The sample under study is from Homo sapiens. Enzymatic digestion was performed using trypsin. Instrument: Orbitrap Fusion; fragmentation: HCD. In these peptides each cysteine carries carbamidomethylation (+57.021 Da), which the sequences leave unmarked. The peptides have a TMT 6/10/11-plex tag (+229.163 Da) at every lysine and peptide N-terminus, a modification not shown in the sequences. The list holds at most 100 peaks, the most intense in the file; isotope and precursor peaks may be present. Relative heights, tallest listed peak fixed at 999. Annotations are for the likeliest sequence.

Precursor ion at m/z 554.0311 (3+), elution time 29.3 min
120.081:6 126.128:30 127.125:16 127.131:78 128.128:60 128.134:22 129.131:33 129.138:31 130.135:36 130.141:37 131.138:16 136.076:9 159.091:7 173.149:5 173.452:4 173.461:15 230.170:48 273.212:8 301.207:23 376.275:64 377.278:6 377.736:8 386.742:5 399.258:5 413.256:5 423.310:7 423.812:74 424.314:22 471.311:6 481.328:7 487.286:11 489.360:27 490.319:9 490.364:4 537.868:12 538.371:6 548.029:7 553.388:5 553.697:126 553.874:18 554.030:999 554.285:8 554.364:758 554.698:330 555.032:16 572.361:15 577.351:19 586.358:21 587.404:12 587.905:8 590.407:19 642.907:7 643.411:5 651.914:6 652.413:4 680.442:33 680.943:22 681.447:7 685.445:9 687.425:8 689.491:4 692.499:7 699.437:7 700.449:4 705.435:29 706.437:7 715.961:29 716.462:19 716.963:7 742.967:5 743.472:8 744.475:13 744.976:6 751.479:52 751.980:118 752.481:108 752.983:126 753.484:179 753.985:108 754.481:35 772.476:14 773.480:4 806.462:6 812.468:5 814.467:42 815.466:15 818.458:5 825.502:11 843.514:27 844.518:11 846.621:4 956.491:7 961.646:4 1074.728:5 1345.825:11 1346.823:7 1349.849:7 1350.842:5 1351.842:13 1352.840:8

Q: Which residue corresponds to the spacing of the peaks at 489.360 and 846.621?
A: The match is lysine (K) with a TMT 6/10/11-plex tag: gap 357.261, residue mass 357.258.

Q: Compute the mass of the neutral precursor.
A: By the relation M = (m/z − 1.00728) × 3, M is 1659.071 Da.

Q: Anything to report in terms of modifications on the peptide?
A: No, nothing to report.

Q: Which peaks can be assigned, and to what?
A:
376.275 → y1 +K
489.360 → y2 +L
846.621 → y3 +K
423.812 → y3^2+
961.646 → y4 +D
481.328 → y4^2+
1074.728 → y5 +I
537.868 → y5^2+
587.404 → y6^2+ +V
586.358 → b6^2+
642.907 → b7^2+ +L
577.351 → b6-18^2+
548.029 → prec-18^3+
230.170 → whole tag
126.128 → reporter
127.125 → reporter
127.131 → reporter
128.128 → reporter
128.134 → reporter
129.131 → reporter
129.138 → reporter
130.135 → reporter
130.141 → reporter
131.138 → reporter
377.278 → y1 iso1
424.314 → y3^2+ iso1
490.364 → y2 iso1
538.371 → y5^2+ iso1
587.905 → y6^2+ iso1
643.411 → b7^2+ iso1

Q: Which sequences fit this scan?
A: QEVIDKLK, strong, 90%
Likely interfering peptide: IQTLSAIDTIK, 3+, precursor 554.35. Ions: b2 471.311, b3 572.361, y3 590.407, b4 685.445, y4 705.435, b5 772.476, b6 843.514